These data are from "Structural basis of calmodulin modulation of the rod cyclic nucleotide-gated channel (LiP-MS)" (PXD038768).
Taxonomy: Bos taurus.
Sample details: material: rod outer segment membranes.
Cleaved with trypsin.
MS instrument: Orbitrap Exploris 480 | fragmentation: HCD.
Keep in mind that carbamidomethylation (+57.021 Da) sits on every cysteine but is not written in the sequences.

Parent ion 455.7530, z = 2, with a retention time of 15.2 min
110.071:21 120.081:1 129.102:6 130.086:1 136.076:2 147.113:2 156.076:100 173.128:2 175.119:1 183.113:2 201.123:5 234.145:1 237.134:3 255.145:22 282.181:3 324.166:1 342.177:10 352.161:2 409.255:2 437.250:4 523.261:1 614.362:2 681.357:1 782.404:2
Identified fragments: 147.113 (y1+); 234.145 (y2+); 681.357 (y6+); 782.404 (y7+); 129.102 (y1-H2O+); 130.086 (y1-NH3+); 120.081 (F immonium)
Shortlist: {"KTFNSVSK": "probable"}
Modifications: none
Precursor mass error: -0.6 ppm
Residues the ladder does not order: F3-V6